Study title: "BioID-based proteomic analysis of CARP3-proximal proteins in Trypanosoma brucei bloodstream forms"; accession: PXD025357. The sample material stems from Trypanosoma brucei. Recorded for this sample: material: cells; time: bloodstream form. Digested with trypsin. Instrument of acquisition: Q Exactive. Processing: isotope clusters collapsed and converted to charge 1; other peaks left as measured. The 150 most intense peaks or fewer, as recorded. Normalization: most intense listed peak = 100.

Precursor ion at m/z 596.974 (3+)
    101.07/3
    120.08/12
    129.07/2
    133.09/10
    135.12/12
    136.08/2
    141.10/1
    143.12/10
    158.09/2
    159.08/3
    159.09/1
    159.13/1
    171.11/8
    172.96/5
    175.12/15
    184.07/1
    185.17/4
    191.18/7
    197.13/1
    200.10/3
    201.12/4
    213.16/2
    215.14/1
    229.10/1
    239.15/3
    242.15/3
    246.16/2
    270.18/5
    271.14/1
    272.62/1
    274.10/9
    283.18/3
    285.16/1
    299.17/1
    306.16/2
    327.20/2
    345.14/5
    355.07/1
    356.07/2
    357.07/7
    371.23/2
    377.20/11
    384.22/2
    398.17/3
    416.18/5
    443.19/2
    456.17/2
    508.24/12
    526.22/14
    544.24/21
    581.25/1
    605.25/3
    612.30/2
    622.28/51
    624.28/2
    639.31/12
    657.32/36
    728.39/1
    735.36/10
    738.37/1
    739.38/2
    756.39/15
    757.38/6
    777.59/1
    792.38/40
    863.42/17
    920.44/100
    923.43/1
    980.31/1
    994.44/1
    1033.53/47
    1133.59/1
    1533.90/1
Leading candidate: TGDAAQIVIGAGINMAMR
Probability correct: 0.99
Mods: none
Bonds covered: 16 of 17
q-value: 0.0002
Organism: Escherichia coli
Neutral mass: 1787.900 Da
Ion assignments:
y9	920.44
y5	622.28
y10	1033.53
y7	792.38
b7	657.32
b6	544.24
y8	863.42
y1	175.12
b8	756.39
b6-H2O	526.22
b7-H2O	639.31
y4	508.24
y3	377.20
IG-CO internal	143.12
y6	735.36
b3	274.10
IG internal	171.11
b5	416.18
b4	345.14
IV-CO internal	185.17
Imm-Q	101.07
AQ internal	200.10
b5-H2O	398.17
b2	159.08
y5-NH3	605.25
QI internal	242.15
GA internal	129.07
y1-NH3	158.09
IV internal	213.16
y2	306.16
GIN internal	285.16
AAQ internal	271.14
IGAG internal	299.17
a8	728.39